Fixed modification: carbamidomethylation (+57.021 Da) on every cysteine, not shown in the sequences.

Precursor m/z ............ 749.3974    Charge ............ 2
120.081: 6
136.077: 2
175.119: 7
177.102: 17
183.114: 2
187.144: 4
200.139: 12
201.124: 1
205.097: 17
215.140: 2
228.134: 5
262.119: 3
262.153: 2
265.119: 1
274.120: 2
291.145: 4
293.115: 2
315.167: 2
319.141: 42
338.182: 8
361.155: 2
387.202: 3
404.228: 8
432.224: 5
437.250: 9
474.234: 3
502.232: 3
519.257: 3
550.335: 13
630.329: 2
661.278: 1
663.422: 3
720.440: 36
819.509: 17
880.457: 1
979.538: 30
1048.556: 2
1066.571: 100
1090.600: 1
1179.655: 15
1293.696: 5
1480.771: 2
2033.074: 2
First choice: GFNISCVGIIVYR [0.99]
Elemental formula: C68H108N18O18S
Calculated mass: 1496.7810 Da
Error: -0.5 ppm
Explained intensity: 93%
Source protein: ADP,ATP carrier protein 1, mitochondrial (AAC1, P31167)
Residues: 251-263
Species: Arabidopsis thaliana
Neutral mass: 1496.780 Da
Stretches of unproven order: G1-F2
Matched peaks: 175.119: y1; 338.182: y2; 437.250: y3; 550.335: y4; 663.422: y5; 720.440: y6; 819.509: y7; 979.538: y8; 1066.571: y9; 1179.655: y10; 1293.696: y11; 205.097: b2; 319.141: b3; 432.224: b4; 519.257: b5; 1048.556: y9-H2O; 502.232: b5-NH3; 661.278: b6-H2O; 177.102: a2; 291.145: a3; 404.228: a4; 183.114: int(IS-H2O); 200.139: int(NI-CO); 201.124: int(IS); 228.134: int(NI); 262.119: int(FN); 315.167: int(NIS); 361.155: int(ISC); 120.081: immonium F; 136.077: immonium Y

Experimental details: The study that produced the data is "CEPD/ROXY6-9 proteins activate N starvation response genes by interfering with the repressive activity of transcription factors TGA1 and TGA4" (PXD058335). Sample origin: Arabidopsis thaliana. The sample: strain: Col-0; material: root; treatment: biotin 150 µM, 1 h; extract: streptavidin pull-down of biotinylated proteins. The protein sample was treated with trypsin for digestion. The peptides were measured on Q Exactive HF. The peak lists were processed by MaxQuant, which moves fragments of known charge to their 1+ m/z.